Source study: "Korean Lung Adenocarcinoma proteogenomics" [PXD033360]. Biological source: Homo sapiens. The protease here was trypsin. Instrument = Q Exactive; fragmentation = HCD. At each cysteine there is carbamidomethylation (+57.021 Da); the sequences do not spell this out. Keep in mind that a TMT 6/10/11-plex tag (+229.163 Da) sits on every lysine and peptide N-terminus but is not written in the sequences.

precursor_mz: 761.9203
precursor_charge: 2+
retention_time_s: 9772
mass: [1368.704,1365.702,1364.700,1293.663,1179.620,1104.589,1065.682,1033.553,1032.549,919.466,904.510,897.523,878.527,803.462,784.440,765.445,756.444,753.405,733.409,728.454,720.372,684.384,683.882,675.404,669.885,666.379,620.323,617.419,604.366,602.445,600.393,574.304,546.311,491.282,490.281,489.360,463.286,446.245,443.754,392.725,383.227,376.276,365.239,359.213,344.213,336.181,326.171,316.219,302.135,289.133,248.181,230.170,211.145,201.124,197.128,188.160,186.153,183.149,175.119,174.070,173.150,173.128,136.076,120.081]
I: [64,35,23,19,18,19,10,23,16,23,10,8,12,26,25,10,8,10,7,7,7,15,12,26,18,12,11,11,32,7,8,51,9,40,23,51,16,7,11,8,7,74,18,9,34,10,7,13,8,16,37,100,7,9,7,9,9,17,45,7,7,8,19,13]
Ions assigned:
mz,ion
120.081,imm F
175.119,y(1)
230.170,whole tag
289.133,y(2)-NH3
302.135,internal TEA
316.219,a(1)
344.213,b(1)
463.286,a(2)
490.281,y(4)
491.282,b(2)
604.366,b(3)
675.404,b(4)
720.372,y(6)
753.405,parent-NH3²⁺
803.462,b(5)
904.510,b(6)
919.466,y(8)
1032.549,y(9)
1033.553,b(7)
1104.589,b(8)
1179.620,y(10)
Candidates, best first: {"NFLAQTEALMR": 0.90}
Molecular formula: C64[13C]4H112N17[15N]O19S
Monoisotopic mass: 1521.8176 Da
Precursor mass error: +5.5 ppm
Protein: Glucose-6-phosphate isomerase (GPI, P06744)
Peptide ends: one end was not made by the enzyme
Order not fixed by the main ion series: L9-M10